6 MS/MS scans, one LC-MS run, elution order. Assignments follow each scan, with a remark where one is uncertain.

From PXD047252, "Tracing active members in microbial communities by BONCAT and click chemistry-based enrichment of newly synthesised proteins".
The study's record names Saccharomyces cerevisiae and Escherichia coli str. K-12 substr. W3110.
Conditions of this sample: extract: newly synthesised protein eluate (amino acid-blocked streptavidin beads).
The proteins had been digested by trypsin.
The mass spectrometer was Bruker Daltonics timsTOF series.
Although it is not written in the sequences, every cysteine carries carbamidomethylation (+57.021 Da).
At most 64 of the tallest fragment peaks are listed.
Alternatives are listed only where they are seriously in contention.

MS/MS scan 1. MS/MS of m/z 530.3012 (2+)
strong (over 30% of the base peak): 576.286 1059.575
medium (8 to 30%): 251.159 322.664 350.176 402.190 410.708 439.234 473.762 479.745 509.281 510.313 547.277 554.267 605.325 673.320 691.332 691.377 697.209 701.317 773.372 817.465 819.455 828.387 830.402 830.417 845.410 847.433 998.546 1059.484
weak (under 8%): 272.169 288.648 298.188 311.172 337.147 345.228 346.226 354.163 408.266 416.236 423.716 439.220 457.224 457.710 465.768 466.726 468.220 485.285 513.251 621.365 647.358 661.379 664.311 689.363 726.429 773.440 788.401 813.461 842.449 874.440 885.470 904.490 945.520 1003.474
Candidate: none found

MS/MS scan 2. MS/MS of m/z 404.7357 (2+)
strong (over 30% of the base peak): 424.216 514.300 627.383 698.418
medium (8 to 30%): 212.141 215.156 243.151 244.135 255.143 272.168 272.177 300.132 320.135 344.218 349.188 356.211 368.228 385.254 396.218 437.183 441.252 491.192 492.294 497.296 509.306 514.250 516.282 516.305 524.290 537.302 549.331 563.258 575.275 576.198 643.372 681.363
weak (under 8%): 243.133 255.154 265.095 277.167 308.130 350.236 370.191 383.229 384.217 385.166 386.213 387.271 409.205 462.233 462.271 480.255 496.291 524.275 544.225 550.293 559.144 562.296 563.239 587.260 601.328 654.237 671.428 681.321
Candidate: not identified

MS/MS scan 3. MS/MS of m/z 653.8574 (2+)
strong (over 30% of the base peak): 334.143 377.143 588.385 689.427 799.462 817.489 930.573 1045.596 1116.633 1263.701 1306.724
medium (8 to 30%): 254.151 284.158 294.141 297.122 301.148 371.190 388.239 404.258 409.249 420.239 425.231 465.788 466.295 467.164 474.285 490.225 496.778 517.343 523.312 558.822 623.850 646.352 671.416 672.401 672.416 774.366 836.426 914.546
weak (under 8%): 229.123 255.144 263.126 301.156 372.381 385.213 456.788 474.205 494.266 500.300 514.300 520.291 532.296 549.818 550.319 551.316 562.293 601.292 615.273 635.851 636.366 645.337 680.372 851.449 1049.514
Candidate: no confident match

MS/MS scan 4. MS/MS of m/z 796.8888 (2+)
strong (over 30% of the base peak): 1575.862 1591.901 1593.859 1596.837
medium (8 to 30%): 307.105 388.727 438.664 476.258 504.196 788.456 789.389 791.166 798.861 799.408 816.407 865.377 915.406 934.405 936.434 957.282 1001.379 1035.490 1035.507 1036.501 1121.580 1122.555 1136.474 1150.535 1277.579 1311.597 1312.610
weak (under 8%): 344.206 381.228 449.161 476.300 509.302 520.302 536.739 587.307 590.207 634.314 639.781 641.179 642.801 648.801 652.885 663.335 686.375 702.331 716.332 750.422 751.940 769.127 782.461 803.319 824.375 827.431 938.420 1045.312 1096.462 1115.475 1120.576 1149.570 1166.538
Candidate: unknown

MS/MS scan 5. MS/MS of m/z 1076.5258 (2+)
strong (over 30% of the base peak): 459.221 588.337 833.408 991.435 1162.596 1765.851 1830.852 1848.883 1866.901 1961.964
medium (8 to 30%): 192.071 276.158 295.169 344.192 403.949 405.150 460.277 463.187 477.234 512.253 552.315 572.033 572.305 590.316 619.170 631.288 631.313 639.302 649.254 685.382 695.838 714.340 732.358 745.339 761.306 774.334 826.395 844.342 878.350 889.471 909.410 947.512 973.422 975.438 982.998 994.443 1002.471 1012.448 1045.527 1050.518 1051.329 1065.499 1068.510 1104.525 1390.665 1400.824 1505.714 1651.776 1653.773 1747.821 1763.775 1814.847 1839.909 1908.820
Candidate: unidentified

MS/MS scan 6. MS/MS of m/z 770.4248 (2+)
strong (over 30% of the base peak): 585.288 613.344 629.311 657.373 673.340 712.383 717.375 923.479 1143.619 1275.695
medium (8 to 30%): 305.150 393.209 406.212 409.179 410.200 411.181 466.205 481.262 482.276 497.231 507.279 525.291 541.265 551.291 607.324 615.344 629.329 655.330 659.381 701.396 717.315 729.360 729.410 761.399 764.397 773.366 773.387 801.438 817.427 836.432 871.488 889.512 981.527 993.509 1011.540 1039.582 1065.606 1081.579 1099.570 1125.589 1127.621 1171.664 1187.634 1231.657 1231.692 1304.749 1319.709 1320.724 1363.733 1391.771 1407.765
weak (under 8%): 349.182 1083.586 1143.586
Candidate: no reliable match